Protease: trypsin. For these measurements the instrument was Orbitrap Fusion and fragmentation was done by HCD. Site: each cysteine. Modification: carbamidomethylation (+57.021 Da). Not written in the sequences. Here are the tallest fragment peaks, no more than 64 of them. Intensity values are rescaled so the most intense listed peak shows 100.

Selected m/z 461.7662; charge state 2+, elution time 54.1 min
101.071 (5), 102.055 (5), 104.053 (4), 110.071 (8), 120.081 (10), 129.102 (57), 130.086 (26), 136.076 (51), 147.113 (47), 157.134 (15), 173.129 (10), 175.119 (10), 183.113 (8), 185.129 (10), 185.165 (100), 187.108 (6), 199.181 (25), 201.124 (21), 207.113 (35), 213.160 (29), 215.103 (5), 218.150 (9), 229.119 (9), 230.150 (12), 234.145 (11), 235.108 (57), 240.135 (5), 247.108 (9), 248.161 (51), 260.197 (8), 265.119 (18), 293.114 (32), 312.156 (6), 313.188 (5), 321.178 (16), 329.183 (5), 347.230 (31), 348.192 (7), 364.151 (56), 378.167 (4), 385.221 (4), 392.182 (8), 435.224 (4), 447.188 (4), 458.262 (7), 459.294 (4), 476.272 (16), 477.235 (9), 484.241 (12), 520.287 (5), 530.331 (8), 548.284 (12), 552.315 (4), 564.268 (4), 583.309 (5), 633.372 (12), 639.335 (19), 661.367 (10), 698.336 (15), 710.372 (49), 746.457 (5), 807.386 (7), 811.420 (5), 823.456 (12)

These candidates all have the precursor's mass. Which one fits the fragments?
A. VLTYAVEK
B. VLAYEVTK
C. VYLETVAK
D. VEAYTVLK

B, which is VLAYEVTK. Tally of matched b and y ions: 4 for A, 8 for B, 3 for C and 5 for D.

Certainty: secure, 99%
Fragment annotation: 102.055 is immonium E; 129.102 is y1-H2O; 130.086 is y1-NH3; 136.076 is immonium Y; 147.113 is y1; 157.134 is internal LA-CO; 173.129 is internal VT-CO; 183.113 is internal VT-H2O; 185.129 is internal LA; 185.165 is a2; 201.124 is internal VT; 207.113 is internal AY-CO; 213.160 is b2; 229.119 is internal EV; 230.150 is y2-H2O; 235.108 is internal AY; 248.161 is y2; 265.119 is internal YE-CO; 293.114 is internal YE; 347.230 is y3; 348.192 is internal LAY; 364.151 is internal AYE; 392.182 is internal YEV; 458.262 is y4-H2O; 476.272 is y4; 477.235 is internal LAYE; 639.335 is y5; 710.372 is y6; 823.456 is y7